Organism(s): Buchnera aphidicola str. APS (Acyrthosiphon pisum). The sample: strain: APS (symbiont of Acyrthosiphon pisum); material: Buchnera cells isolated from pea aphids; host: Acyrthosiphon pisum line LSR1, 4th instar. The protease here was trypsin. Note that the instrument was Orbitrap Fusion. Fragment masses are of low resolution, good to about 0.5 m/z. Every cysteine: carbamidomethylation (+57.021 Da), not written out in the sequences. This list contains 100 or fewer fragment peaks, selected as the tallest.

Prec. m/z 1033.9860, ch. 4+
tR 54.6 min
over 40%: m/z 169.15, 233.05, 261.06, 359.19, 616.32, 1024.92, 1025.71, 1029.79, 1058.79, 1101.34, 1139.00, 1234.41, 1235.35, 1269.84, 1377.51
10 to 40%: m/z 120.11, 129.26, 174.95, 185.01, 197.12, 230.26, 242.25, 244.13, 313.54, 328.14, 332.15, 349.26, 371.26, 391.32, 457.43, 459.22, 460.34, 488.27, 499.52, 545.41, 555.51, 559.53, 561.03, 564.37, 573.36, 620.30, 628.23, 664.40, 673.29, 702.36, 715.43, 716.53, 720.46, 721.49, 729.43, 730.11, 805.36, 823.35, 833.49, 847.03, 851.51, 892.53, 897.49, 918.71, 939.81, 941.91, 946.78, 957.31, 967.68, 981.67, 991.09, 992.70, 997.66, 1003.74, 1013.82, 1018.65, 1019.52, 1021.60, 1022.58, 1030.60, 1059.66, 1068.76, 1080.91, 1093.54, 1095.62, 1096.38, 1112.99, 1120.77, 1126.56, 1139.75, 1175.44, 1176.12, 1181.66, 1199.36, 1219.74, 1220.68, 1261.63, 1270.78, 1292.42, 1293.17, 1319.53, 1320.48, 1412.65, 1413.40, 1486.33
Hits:
* M[+15.9949]LSEDQIQTTFADVAGCDEAKEEVSELVEYLKEPSR, probability 99%
Cleavages seen: 16 of 35
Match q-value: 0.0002
Neutral mass: 4131.915 Da
Ions assigned: 120.11 [imm. F], 233.05 [a2+], 244.13 [y2-H2O+ or b2-NH3+], 261.06 [b2+], 359.19 [y3+], 459.22 [b4-H2O+], 488.27 [y4+], 561.03 [y9++], 616.32 [y5+], 729.43 [y6+], 805.36 [a7+], 833.49 [b7+], 892.53 [y7+], 991.09 [y26+++ or b18-H2O++], 1003.74 [y17++], 1021.60 [y8+], 1022.58 [y8+ 13C], 1024.92 [y27+++], 1029.79 [parent-H2O++++], 1120.77 [y9+], 1139.00 [y30+++], 1219.74 [b22-H2O++ or y32+++], 1234.41 [y21++], 1269.84 [y22++], 1293.17 [b23++], 1412.65 [y25++]